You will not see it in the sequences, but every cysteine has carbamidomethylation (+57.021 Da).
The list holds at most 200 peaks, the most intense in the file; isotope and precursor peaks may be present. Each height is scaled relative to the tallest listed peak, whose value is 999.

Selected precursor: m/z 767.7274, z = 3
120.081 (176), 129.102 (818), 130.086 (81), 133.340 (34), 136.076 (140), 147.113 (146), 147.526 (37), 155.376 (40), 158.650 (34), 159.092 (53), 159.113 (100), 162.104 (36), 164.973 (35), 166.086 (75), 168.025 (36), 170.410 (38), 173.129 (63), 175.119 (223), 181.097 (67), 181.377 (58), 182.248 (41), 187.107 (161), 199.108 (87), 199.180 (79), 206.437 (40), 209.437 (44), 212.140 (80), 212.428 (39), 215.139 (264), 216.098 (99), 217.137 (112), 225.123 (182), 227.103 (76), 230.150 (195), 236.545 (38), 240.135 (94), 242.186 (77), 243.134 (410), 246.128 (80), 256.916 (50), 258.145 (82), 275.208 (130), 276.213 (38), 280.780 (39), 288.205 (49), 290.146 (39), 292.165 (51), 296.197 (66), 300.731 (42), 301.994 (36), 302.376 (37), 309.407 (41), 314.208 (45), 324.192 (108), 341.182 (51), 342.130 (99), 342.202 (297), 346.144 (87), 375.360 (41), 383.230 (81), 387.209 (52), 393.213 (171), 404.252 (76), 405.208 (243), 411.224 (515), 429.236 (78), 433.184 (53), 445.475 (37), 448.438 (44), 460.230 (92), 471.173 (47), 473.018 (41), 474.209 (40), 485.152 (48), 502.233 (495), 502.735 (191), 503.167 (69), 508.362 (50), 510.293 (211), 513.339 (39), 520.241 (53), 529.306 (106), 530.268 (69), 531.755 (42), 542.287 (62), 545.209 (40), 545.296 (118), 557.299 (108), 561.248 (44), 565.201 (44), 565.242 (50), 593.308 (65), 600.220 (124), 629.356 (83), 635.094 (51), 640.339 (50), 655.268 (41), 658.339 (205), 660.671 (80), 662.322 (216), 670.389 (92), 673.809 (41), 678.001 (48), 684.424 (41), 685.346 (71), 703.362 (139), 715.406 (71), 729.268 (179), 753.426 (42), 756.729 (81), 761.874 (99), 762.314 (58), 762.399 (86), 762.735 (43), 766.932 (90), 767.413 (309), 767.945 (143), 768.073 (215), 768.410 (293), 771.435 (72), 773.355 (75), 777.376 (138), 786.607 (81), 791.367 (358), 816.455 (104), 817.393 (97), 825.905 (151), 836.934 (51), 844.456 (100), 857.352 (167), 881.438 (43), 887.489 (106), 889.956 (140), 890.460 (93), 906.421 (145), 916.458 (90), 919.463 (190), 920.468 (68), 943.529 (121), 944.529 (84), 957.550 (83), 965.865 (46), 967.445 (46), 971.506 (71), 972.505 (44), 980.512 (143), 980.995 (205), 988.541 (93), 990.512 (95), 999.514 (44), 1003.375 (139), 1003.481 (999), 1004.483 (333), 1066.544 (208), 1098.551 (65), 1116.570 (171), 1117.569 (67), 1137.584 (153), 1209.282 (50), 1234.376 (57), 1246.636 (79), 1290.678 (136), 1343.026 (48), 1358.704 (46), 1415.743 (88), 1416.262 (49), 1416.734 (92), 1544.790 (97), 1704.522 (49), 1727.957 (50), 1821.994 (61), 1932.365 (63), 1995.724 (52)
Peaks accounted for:
147.113 → y1+ +K
275.208 → y2+ +K
404.252 → y3+ +E
777.376 → y6+ +DEE
906.421 → y7+ +E
502.233 → y8++ +P
836.934 → y14++
980.512 → y17++ +SVT
243.134 → b2+ +(ac)-SL
342.202 → b3+ +V
429.236 → b4+ +S
629.356 → b6+ +VT
943.529 → b9+ +KEG
129.102 → y1-H2O+
130.086 → y1-NH3+
258.145 → y4-H2O++
1098.551 → y9-H2O+
971.506 → y17-H2O++
225.123 → b2-H2O+
324.192 → b3-H2O+
411.224 → b4-H2O+
510.293 → b5-H2O+
215.139 → a2+
314.208 → a3+
342.130 → internal-PED
471.173 → internal-PEDE
503.167 → internal-EDEE
600.220 → internal-PEDEE
276.213 → y2+ M+1
502.735 → y8++ M+1
944.529 → b9+ M+1
Top candidate: (ac)-SLVSVTKEGLELPEDEEEKK
Confidence: secure
Chemical formula: C99H165N23O39
Monoisotopic mass: 2300.1635 Da
Precursor error: -1.4 ppm
Intensity explained: 29%
Backbone bonds with an ion: 11 of 19
Observed mass: 2300.160 Da
Residues the ladder does not order: S1-L2, V5-T6, K7-G9, L10-L12, D15-E17

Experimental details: The specimen is from Homo sapiens. The proteins had been digested by trypsin. These are HCD spectra.